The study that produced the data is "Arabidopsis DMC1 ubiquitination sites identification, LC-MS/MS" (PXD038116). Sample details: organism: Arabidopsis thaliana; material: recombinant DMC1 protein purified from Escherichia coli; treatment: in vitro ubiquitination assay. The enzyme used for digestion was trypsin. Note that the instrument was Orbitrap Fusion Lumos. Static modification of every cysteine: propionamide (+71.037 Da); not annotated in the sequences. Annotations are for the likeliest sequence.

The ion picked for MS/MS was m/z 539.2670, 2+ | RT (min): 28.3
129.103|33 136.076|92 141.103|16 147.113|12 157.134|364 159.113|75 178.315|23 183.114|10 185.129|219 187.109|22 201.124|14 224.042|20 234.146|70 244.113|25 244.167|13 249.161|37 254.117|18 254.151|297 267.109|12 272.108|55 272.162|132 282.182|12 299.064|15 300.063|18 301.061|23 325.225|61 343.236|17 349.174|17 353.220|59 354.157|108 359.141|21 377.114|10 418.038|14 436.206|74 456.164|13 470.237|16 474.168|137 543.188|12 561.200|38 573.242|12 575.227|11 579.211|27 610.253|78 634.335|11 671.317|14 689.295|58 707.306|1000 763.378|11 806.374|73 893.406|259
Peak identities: 129.10 is y1-H2O | 147.11 is y1 | 157.13 is a2 | 159.11 is int SV-CO | 183.11 is int LS-H2O | 185.13 is b2 | 187.11 is int SV | 201.12 is int LS | 234.15 is y2 | 244.11 is int PC-CO | 244.17 is a3 | 254.15 is b3-H2O | 272.11 is int PC | 272.16 is b3 | 349.17 is y3 | 353.22 is b4-H2O | 354.16 is y6++ | 359.14 is int PCS | 377.11 is int CSD | 436.21 is y4 | 474.17 is int PCSD | 561.20 is int PCSDS | 610.25 is y5 | 689.30 is y6-H2O | 707.31 is y6 | 806.37 is y7 | 893.41 is y8
Putative peptide: ALSVPCSDSK
Reliability: secure
Mods: only the fixed ones; Chemical formula: C44H76N12O17S; Explained intensity: 87%; Backbone bonds with an ion: 8 of 9; Residues whose order the peaks leave open: A1-L2